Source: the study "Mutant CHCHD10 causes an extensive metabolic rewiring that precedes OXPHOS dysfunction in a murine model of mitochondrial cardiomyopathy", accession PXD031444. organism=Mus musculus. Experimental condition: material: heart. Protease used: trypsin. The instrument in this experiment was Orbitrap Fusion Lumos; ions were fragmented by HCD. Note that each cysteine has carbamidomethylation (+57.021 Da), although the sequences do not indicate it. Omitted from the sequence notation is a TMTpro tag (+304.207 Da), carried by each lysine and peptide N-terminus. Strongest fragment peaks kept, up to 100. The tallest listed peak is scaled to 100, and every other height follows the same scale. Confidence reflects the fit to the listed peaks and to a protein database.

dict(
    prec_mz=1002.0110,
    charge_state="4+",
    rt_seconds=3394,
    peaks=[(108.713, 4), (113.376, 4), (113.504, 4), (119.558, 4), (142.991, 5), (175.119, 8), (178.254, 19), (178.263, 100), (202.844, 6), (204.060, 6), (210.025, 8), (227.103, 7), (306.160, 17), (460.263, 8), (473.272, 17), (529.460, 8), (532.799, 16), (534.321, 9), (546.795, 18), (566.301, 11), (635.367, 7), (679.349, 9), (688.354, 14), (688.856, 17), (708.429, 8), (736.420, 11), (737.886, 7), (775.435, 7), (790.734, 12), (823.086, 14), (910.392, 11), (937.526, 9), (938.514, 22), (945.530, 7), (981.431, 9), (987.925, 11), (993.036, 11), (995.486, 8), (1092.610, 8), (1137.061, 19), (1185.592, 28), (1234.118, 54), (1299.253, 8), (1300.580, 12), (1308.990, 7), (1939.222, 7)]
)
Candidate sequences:
* TQTTTM(ox)ATGPEVPPPWKQEGYVASSTEAEMR (prob. 90%)
Modified residues: oxidation on M6
Calculated monoisotopic mass: 4003.9793 Da
Precursor error: +8.9 ppm
Bond coverage: 12 of 30
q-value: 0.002
Precursor neutral mass: 4004.015 Da
Order taken from the database: T1-Q2, T5-V12, P15-W16, K17-E19, G20-V22, S24-E29
Peak labels:
175.119	y1
306.160	y2
534.321	b2
635.367	b3
736.420	b4
790.734	y18+++
823.086	y19+++
910.392	y8
981.431	y9
995.486	y15++
1137.061	y17++
1185.592	y18++
1234.118	y19++
1300.580	y12